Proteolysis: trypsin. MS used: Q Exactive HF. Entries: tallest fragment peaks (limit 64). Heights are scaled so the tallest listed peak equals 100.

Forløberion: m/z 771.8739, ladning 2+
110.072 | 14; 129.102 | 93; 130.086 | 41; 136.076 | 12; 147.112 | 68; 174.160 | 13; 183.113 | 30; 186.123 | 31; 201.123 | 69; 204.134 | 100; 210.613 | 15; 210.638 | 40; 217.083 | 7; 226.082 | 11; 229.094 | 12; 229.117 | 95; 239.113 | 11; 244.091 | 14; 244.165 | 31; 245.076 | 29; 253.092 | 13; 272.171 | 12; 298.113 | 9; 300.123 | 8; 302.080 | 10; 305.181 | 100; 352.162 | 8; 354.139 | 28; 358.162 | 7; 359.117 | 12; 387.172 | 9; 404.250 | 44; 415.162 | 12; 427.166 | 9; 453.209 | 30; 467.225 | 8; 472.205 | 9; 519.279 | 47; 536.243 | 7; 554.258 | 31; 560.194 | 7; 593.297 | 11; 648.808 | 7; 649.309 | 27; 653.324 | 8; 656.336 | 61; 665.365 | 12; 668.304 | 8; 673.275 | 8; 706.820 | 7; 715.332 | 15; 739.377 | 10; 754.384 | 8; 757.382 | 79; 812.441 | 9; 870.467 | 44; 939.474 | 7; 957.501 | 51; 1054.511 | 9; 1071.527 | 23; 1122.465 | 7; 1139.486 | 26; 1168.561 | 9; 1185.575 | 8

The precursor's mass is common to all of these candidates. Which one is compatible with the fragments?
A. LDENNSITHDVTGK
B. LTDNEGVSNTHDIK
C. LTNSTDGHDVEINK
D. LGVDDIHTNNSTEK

The answer is LDENNSITHDVTGK, option A. Matched b and y ions by option: 18 for A, 2 for B, 2 for C and 2 for D.

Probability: 99%
Ions assigned:
mz,ion
147.112,y1+ +K
204.134,y2+ +G
305.181,y3+ +T
404.250,y4+ +V
519.279,y5+ +D
656.336,y6+ +H
757.382,y7+ +T
870.467,y8+ +I
957.501,y9+ +S
1071.527,y10+ +N
1185.575,y11+ +N
593.297,y11++
715.332,y13++ +DE
229.117,b2+ +LD
358.162,b3+ +E
472.205,b4+ +N
673.275,b6+ +NS
1139.486,b10+
129.102,y1-H2O+
130.086,y1-NH3+
186.123,y2-H2O+
739.377,y7-H2O+
939.474,y9-H2O+
1054.511,y10-NH3+
1168.561,y11-NH3+
648.808,y12-H2O++
649.309,y12-NH3++
706.820,y13-NH3++
1122.465,b10-NH3+
201.123,a2+
217.083,int. DE-CO
226.082,int. EN-H2O
229.094,int. NN
239.113,int. TH
244.091,int. EN
245.076,int. DE
253.092,int. HD
352.162,int. HDV
354.139,int. THD
359.117,int. DEN
453.209,int. THDV
467.225,int. ITHD
110.072,immonium H